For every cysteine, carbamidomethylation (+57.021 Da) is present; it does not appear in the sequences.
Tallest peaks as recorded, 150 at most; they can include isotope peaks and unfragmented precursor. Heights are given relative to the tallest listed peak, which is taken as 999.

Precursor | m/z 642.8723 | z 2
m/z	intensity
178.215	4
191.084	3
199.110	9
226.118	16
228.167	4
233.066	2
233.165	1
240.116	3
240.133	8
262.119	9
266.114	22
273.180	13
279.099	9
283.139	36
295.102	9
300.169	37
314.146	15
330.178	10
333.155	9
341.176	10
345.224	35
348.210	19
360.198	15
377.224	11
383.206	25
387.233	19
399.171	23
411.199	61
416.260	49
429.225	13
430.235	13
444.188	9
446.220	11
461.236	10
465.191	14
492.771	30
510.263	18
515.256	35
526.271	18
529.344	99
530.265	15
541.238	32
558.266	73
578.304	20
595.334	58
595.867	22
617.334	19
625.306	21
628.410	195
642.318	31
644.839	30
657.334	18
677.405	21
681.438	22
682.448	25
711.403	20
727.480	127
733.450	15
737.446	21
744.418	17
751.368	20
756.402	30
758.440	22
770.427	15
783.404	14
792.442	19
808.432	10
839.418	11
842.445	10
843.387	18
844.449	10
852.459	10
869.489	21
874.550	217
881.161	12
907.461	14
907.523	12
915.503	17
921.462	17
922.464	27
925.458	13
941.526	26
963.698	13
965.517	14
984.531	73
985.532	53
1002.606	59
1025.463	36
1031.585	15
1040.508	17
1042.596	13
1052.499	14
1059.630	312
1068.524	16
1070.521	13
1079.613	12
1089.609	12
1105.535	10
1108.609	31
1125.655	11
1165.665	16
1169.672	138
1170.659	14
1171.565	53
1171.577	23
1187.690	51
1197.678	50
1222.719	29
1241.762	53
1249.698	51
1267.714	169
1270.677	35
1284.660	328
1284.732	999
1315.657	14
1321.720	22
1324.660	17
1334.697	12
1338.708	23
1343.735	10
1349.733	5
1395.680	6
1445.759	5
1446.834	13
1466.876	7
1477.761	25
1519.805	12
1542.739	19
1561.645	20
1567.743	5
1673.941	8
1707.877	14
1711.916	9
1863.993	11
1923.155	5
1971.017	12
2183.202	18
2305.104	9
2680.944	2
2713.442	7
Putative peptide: PQGQFVVLAGLR
Confidence: 99%
PTMs: none | Calculated monoisotopic mass: 1283.7350 Da | Error: -3.9 ppm | Matched intensity: 49% | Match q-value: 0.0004 | Precursor neutral mass: 1283.730 Da | Stretches of unproven order: G10-R12
Fragment assignments: {"345.224": "y3", "416.260": "y4", "529.344": "y5", "628.410": "y6", "727.480": "y7", "874.550": "y8", "1002.606": "y9", "1059.630": "y10", "1187.690": "y11", "226.118": "b2", "283.139": "b3", "411.199": "b4", "558.266": "b5", "657.334": "b6", "756.402": "b7", "869.489": "b8", "1042.596": "y10-17", "1170.659": "y11-17", "266.114": "b3-17", "541.238": "b5-17", "852.459": "b8-17", "383.206": "a4", "1284.732": "parent", "314.146": "int(QGQ)", "333.155": "int(GQF)"}

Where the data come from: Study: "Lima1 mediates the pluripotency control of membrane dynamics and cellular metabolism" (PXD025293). Biological source: Mus musculus. Sample details: treatment: proximity-dependent biotinylation of Lima1 interactors; extract: anti-biotin antibody enrichment of biotinylated peptides. The proteins had been digested by trypsin. The data come from timsTOF Pro. The software merged each recognised isotope cluster into one peak at charge 1.